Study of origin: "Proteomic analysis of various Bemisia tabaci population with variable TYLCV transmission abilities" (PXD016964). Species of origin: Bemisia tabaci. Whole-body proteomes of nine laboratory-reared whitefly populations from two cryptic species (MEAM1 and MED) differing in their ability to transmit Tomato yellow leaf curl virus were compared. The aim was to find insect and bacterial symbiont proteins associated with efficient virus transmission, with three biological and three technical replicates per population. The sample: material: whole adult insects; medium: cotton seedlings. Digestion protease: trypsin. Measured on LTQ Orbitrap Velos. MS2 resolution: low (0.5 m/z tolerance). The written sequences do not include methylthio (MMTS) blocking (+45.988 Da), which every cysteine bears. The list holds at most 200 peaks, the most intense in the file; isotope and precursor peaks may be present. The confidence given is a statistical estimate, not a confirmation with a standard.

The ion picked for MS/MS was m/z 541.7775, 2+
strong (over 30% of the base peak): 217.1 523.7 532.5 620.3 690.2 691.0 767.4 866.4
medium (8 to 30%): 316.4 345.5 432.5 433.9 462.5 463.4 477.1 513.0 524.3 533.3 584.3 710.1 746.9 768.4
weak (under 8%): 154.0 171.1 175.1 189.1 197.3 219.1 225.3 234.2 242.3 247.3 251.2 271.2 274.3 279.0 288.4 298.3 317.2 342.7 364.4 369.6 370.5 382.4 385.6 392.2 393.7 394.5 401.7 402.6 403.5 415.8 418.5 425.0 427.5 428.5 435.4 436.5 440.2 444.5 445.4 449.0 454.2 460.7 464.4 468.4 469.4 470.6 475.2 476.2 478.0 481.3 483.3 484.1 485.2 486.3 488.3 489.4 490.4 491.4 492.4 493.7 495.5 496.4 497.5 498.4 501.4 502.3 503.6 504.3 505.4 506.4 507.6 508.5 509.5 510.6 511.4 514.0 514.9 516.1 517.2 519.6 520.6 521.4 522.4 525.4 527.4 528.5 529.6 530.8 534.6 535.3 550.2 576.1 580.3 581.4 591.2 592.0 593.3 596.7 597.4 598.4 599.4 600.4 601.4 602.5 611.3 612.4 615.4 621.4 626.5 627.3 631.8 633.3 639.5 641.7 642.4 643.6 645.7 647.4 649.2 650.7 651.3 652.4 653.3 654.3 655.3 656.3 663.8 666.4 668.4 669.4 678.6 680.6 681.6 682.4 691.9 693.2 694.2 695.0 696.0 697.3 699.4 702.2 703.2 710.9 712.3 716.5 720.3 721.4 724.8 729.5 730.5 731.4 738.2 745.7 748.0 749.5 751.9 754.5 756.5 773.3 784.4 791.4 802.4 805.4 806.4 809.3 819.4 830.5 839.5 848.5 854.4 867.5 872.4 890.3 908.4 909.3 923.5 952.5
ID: SEVFSTSAVR
Confidence: high
Competing matches: nothing close
Molecular formula: C46H75N13O17
Calculated monoisotopic mass: 1081.5404 Da
Mass error: +0.1 ppm
Explained intensity: 43%
Bonds covered: 7 of 9
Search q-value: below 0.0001
Order not shown by the fragments: S1-E2, S7-A8
Identified fragments:
- 175.1: y1 +R
- 274.3: y2 +V
- 533.3: y5 +TSA
- 620.3: y6 +S
- 767.4: y7 +F
- 866.4: y8 +V
- 433.9: y8++
- 217.1: b2 +SE
- 463.4: b4 +VF
- 550.2: b5 +S
- 651.3: b6 +T
- 809.3: b8 +SA
- 908.4: b9 +V
- 749.5: y7-H2O
- 848.5: y8-H2O
- 633.3: b6-H2O
- 720.3: b7-H2O
- 791.4: b8-H2O
- 890.3: b9-H2O
- 189.1: a2
- 532.5: prec-H2O++
- 464.4: b4 M+1
- 621.4: y6 M+1
- 652.4: b6 M+1
- 721.4: b7-H2O M+1
- 768.4: y7 M+1
- 867.5: y8 M+1
- 909.3: b9 M+1